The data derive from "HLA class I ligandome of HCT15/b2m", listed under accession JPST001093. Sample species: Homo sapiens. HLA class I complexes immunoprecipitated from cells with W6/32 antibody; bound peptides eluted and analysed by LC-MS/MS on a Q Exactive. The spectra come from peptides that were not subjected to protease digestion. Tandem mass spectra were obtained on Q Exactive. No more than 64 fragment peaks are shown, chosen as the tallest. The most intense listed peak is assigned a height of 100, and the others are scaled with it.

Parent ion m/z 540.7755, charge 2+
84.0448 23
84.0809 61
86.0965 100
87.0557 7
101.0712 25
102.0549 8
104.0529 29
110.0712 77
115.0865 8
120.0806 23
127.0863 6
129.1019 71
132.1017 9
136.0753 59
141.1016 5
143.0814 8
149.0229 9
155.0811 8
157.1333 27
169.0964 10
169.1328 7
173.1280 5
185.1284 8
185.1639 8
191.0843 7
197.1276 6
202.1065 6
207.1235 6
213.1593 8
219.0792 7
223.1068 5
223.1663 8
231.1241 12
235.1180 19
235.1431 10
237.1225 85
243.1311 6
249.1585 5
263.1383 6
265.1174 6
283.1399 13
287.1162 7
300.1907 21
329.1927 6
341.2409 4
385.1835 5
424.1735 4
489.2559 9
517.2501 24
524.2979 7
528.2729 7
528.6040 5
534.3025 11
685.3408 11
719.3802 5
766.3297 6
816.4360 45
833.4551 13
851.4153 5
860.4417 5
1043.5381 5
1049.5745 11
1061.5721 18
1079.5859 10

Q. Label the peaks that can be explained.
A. 132.1017 y1 +L; 300.1907 y3 +PA; 534.3025 y5 +PH; 719.3802 y7 +GQ; 816.4360 y8 +P; 265.1174 b2 +TY; 185.1284 y2-H2O; 237.1225 a2; 283.1399 PGQ internal; 517.2501 PGQPH internal; 84.0448 imm. Q-NH3; 86.0965 imm. L/I; 101.0712 imm. Q; 110.0712 imm. H; 136.0753 imm. Y

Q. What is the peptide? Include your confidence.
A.
- TYPGQPHPAL	98%

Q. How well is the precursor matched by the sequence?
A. Compared with the calculated m/z (540.7773), the error amounts to -3.3 ppm.

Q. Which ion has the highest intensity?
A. Peak m/z 86.0965 -> imm. L/I: the immonium ion of leucine or isoleucine.

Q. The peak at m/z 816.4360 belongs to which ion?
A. For m/z 816.4360, the assignment is y8: the last 8 residues (PGQPHPAL), charge 1+.

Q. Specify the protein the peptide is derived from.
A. Transcription factor HES-1 (HES1, Q14469), residues 154 to 163.